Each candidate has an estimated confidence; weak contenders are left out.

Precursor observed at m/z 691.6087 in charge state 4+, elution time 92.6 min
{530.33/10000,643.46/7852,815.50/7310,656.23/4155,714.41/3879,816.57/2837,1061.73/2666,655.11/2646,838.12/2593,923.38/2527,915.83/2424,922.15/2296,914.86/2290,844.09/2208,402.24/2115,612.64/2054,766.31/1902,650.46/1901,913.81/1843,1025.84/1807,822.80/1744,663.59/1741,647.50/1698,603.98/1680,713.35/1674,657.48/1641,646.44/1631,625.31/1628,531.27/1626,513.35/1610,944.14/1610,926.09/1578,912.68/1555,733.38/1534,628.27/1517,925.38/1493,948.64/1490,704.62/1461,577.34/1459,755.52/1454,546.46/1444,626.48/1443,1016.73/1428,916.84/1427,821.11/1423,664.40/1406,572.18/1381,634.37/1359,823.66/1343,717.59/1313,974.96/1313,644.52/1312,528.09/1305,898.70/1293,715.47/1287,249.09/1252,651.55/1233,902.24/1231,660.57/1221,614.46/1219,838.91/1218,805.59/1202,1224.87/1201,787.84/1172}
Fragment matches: y3 402.24; y4 530.33; y5 643.46; y6 714.41; y7 815.50; b14^2 844.09; b15^2 925.38; b16^2 974.96; b17^2 1025.84; y10^2 or b10-18^2 603.98; y5+i 644.52; y6+i 715.47; y7+i 816.57
Suggested sequence: IPSKMDFELYLGYEYVTALQNLR
Posterior probability: 0.99
Formula: C128H195N29O37S | Monoisotopic mass: 2762.3989 Da | Precursor mass error: +2.4 ppm | Backbone bonds with an ion: 7 of 22 | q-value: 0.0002 | Residues whose order the peaks leave open: I1-E14, N21-R23

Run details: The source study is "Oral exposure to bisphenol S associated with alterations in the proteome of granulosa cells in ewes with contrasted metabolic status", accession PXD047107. Sample source (organism): Ovis aries. Sample conditions: strain: Ile-de-France; material: granulosa cells from preovulatory follicles; fraction: gel band 1. The enzyme used for digestion was trypsin. Source instrument: LTQ Orbitrap Velos. Fragments were measured at unit resolution, so match them within 0.5 m/z.